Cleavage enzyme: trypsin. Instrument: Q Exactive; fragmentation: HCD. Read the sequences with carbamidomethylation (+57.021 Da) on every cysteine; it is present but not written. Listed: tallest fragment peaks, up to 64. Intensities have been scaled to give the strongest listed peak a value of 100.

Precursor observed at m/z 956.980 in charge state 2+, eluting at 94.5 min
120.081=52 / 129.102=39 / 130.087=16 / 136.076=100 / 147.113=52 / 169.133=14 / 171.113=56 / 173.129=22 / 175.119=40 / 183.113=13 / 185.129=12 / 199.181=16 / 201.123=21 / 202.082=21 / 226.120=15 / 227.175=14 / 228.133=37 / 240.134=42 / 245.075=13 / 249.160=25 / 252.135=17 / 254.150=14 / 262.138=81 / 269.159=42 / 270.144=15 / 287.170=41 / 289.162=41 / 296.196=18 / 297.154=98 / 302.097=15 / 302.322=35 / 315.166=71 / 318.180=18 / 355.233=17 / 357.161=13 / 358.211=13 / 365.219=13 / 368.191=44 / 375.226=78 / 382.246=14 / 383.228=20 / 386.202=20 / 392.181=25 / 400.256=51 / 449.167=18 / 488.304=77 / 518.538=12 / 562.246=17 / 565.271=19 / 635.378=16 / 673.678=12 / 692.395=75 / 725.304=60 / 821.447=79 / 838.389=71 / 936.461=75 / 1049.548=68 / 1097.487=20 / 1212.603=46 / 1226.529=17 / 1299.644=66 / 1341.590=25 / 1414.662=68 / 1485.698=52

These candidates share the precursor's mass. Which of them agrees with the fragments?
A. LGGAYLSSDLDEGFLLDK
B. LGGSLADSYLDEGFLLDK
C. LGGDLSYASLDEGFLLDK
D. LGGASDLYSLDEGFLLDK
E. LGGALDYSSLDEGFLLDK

B
b and y ion matches: 11 for A, 16 for B, 11 for C, 13 for D and 11 for E.

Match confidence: near certain
Fragment ions: 120.08 -> Imm-F, 129.10 -> y1-H2O, 130.09 -> y1-NH3, 136.08 -> Imm-Y, 147.11 -> y1, 171.11 -> b2, 173.13 -> internal SL-CO, 183.11 -> internal SL-H2O, 185.13 -> internal LA, 199.18 -> internal LL-CO, 201.12 -> internal SL, 202.08 -> internal GGS, 227.18 -> internal LL, 228.13 -> b3, 245.08 -> internal DE, 262.14 -> y2, 287.17 -> a4, 297.15 -> b4-H2O, 302.10 -> internal DEG, 315.17 -> b4, 318.18 -> internal GFL, 375.23 -> y3, 392.18 -> internal YLD, 449.17 -> internal DEGF, 488.30 -> y4, 635.38 -> y5, 692.40 -> y6, 821.45 -> y7, 936.46 -> y8, 1049.55 -> y9, 1212.60 -> y10, 1299.64 -> y11, 1414.66 -> y12, 1485.70 -> y13